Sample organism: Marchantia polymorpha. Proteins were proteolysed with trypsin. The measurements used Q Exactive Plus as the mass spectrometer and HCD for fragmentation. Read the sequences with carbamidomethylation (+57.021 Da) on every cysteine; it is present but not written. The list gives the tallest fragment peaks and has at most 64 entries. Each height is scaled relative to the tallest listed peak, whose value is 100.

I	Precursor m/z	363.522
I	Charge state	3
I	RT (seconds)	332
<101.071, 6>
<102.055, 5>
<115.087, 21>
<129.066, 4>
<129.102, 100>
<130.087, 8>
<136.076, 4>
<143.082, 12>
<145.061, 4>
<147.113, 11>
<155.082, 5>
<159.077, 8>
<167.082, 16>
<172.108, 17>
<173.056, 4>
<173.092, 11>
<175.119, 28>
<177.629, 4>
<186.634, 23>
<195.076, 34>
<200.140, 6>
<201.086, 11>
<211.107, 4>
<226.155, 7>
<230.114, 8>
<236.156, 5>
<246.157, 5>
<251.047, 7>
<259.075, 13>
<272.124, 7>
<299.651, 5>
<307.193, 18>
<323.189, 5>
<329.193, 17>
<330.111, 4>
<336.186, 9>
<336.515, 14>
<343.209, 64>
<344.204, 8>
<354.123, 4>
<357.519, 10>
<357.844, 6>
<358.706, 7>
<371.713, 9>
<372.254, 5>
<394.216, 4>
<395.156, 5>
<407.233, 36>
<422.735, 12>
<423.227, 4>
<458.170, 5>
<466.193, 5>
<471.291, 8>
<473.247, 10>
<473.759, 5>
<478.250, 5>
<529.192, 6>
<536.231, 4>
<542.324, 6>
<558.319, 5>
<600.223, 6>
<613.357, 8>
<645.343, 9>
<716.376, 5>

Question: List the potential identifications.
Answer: QM(ox)AEAAKPAR
ID confidence: high

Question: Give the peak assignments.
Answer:
ion	m/z
a1	101.071
imm E	102.055
y3++	172.108
y1	175.119
y4++	236.156
y2	246.157
b2-NH3	259.075
int AEA	272.124
y6++	307.193
b3-NH3	330.111
y3	343.209
precursor-H2O+++	357.519
precursor-NH3+++	357.844
y7++	371.713
y8++	407.233
b4-H2O	458.170

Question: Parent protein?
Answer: nicotinate-nucleotide diphosphorylase (carboxylating) (AXG93_3036s1260, A0A176W7N6), residues 330 to 339 (other genes whose proteins hold it: 1).

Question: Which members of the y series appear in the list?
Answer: y1, y2, y3, y4, y6, y7 and y8.